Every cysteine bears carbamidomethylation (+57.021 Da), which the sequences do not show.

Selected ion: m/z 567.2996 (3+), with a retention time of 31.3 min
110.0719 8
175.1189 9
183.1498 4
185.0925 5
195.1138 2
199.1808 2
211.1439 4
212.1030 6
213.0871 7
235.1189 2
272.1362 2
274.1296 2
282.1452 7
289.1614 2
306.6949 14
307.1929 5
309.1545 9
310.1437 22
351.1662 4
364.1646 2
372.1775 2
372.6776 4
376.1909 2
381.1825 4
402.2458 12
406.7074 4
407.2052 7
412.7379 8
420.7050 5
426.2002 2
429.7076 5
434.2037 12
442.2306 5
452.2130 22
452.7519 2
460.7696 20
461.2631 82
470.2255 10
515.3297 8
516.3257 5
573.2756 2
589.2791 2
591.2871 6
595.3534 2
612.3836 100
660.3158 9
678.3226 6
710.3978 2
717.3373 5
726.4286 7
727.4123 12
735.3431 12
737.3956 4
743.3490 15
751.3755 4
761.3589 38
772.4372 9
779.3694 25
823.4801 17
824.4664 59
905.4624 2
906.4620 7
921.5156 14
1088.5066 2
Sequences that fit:
* ATHPPSSTPPN(deam)PLLNR | confident, 99%
Mods: deamidation on N11; Elemental formula: C74H118N22O24; Calculated monoisotopic mass: 1698.8689 Da; Share of listed intensity explained: 69%; Bond coverage: 11 of 15; Species: Homo sapiens; Residues the ladder does not order: A1-P4, P5-S6
Peak identities:
110.0719 8 H immonium
175.1189 9 y1
183.1498 4 internal-PL-CO
185.0925 5 internal-PS
195.1138 2 internal-PP
199.1808 2 none
211.1439 4 internal-PL
212.1030 6 none
213.0871 7 internal-PN(deam)
235.1189 2 internal-HP
272.1362 2 y2-NH3
274.1296 2 none
282.1452 7 internal-PPS
289.1614 2 y2
306.6949 14 y5^2
307.1929 5 none
309.1545 9 none
310.1437 22 none
351.1662 4 none
364.1646 2 none
372.1775 2 none
372.6776 4 none
376.1909 2 none
381.1825 4 b8-H2O^2
402.2458 12 y3
406.7074 4 none
407.2052 7 b4
412.7379 8 y7^2
420.7050 5 none
426.2002 2 none
429.7076 5 b9-H2O^2
434.2037 12 none
442.2306 5 none
452.2130 22 none
452.7519 2 y8-NH3^2
460.7696 20 none
461.2631 82 y8^2
470.2255 10 internal-PPSST
515.3297 8 y4
516.3257 5 none
573.2756 2 b6-H2O
589.2791 2 none
591.2871 6 b6
595.3534 2 y5-NH3
612.3836 100 y5
660.3158 9 b7-H2O
678.3226 6 b7
710.3978 2 none
717.3373 5 none
726.4286 7 none
727.4123 12 y6
735.3431 12 none
737.3956 4 none
743.3490 15 none
751.3755 4 a8
761.3589 38 b8-H2O
772.4372 9 none
779.3694 25 b8
823.4801 17 none
824.4664 59 y7
905.4624 2 none
906.4620 7 none
921.5156 14 y8
1088.5066 2 b11

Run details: Species of origin: Homo sapiens. The digesting enzyme was trypsin. Fragmented by HCD.